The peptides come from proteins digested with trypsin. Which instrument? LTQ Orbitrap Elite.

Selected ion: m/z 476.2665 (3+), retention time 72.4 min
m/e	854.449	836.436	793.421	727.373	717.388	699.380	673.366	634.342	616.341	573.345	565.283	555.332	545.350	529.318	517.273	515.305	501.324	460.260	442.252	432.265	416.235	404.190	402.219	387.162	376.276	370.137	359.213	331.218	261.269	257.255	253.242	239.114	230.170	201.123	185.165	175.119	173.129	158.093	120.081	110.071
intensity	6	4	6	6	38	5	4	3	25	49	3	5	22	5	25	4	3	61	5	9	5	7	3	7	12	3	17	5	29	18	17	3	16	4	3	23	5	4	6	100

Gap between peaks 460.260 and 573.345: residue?
The residue matching the gap of 113.085 is leucine or isoleucine (L/I), residue mass 113.084.

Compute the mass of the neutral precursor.
Computed: 1425.778 Da. Method: (m/z − 1.00728) × 3.

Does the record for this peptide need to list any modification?
Yes, it carries a TMT 6/10/11-plex tag on the N-terminus.

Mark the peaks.
175.119 is y1 +R, 404.190 is y3 +ND, 517.273 is y4 +L, 616.341 is y5 +V, 717.388 is y6 +T, 854.449 is y7 +H, 359.213 is b1 +(tmt)-E, 460.260 is b2 +T, 573.345 is b3 +I, 158.093 is y1-NH3, 387.162 is y3-NH3, 699.380 is y6-H2O, 836.436 is y7-H2O, 442.252 is b2-H2O, 555.332 is b3-H2O, 331.218 is a1, 432.265 is a2, 545.350 is a3, 173.129 is internal TV-CO, 201.123 is internal TV, 239.114 is internal HT, 110.071 is Imm-H, 230.170 is tag ion

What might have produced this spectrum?
1. (tmt)-ETIHTVLNDR	confident

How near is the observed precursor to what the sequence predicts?
m/z calculated: 476.2666. Resulting error: -0.1 ppm.

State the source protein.
Tctex1 domain-containing protein 2 (MGAL_10B016083, A0A8B6ER90), residues 35 to 44.

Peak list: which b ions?
b1, b2 and b3.

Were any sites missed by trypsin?
No missed sites.